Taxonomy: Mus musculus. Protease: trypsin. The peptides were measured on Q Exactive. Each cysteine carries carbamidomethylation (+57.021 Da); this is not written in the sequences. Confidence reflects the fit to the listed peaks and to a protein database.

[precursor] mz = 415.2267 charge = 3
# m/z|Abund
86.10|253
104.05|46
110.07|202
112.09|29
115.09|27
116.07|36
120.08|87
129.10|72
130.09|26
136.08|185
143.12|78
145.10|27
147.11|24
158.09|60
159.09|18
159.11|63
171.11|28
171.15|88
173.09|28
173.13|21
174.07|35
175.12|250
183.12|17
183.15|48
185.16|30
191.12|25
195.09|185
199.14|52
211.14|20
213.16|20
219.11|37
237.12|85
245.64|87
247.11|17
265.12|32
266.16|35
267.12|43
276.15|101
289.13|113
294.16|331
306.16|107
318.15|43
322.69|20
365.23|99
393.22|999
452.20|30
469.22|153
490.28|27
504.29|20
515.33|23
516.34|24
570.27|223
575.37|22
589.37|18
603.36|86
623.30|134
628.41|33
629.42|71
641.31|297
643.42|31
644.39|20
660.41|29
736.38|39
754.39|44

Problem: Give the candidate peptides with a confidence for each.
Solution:
1) HGVVPLATYMR	99%

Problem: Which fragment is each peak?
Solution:
imm. L/I 86.10
imm. M 104.05
imm. H 110.07
imm. R-NH3 112.09
imm. Y 136.08
int. AT-CO 145.10
y1-NH3 158.09
int. VV-CO 171.15
int. AT 173.09
y1 175.12
int. PL-CO 183.15
b2 195.09
int. VV 199.14
int. PL 211.14
int. TY-CO 237.12
b5²⁺ 245.64
int. TY-H2O 247.11
int. TY 265.12
a3 266.16
b3-H2O 276.15
y2-NH3 289.13
b3 294.16
y2 306.16
a4 365.23
b4 393.22
y3-NH3 452.20
y3 469.22
b5 490.28
y4 570.27
a6 575.37
b6 603.36
y5-H2O 623.30
y5 641.31
y6-H2O 736.38
y6 754.39

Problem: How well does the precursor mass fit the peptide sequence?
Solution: Taking 415.2254 as the calculated m/z, the error equals +3.2 ppm.

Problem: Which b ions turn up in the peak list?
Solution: b2, b3, b4, b5 and b6.

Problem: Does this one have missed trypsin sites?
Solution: No missed cleavages.

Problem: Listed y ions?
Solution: y1, y2, y3, y4, y5 and y6.